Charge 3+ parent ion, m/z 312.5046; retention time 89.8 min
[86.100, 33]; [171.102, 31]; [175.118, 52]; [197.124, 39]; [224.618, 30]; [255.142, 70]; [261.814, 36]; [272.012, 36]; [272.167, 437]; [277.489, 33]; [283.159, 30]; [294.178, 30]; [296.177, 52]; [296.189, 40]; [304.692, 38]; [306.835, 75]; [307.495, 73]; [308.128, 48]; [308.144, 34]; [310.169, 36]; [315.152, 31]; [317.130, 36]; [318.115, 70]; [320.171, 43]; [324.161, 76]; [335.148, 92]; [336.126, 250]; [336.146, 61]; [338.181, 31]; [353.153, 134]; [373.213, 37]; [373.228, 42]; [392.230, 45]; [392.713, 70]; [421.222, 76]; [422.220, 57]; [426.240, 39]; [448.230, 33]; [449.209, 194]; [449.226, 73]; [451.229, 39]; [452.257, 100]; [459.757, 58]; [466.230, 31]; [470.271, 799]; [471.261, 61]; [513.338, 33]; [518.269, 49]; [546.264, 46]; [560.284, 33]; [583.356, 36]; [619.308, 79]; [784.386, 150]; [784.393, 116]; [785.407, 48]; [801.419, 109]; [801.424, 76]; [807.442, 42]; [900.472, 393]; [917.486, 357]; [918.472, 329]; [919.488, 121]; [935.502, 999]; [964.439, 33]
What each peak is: 175.118 y(1) +R; 272.167 y(2) +P; 373.213 y(3) +T; 470.271 y(4) +P; 583.356 y(5) +L; 807.442 y(7) +SH; 353.153 b(3) +QSH; 466.230 b(4) +L; 255.142 y(2)-NH3; 452.257 y(4)-H2O; 335.148 b(3)-H2O; 336.126 b(3)-NH3; 448.230 b(4)-H2O; 449.209 b(4)-NH3; 224.618 b(4)-H2O²⁺; 546.264 b(5)-NH3; 324.161 b(6)-NH3²⁺; 306.835 prec-NH3³⁺; 935.502 prec; 320.171 int(SHL-H2O); 338.181 int(SHL)
Peptide: QSHLPTPR (confidence 99%)
Calculated monoisotopic mass: 934.4985 Da
Precursor error: -6.9 ppm
Taxon: Helicobacter pylori
Precursor neutral mass: 934.492 Da

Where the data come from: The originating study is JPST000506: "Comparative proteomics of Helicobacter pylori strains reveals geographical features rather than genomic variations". Experimental condition: organism: Helicobacter pylori. Protease used: trypsin.